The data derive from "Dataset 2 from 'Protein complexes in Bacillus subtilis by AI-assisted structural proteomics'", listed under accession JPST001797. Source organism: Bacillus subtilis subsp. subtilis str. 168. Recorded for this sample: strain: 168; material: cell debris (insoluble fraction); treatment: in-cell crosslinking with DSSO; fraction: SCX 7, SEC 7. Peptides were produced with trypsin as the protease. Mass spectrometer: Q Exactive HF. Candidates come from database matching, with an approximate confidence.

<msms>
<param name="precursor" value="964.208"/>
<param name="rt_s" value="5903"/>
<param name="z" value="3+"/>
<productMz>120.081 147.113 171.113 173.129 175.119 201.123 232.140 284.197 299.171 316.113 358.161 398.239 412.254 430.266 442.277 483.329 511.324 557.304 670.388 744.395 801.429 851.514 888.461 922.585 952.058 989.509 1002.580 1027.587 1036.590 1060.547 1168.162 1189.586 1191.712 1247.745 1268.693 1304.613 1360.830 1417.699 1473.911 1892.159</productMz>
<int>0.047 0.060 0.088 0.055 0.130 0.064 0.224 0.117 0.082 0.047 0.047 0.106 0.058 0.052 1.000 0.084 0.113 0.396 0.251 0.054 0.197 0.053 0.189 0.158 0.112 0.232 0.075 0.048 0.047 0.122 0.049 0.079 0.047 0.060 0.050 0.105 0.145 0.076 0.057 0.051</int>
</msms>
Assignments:
y1: 175.119
y2: 232.140
y4: 442.277
y5: 557.304
y6: 670.388
y7: 801.429
y8: 888.461
y9: 989.509
y10: 1060.547
y11: 1189.586
y12: 1304.613
y13: 1417.699
y24^2: 1268.693
b2: 171.113
b3: 284.197
b5: 412.254
b6: 511.324
b10: 922.585
b13: 1247.745
b14: 1360.830
b15: 1473.911
b17^2: 851.514
b21-18^2: 1036.590
a6: 483.329
int DEA: 316.113
int LDE: 358.161
Peptide matches:
1. VAIAGVIAARPDIIILDEATSMLDPIGR, probability 99%
Modifications: none; Molecular formula: C128H220N34O39S; Calculated monoisotopic mass: 2889.5998 Da; Share of listed intensity explained: 82%; Bond coverage: 20 of 27; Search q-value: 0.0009; Source protein: Energy-coupling factor transporter ATP-binding protein EcfA1 (ecfA, P40735); Residues: 151-178; Taxon: Bacillus subtilis; Order not shown by the fragments: V1-A2, I7-R10, P11-I13, P25-I26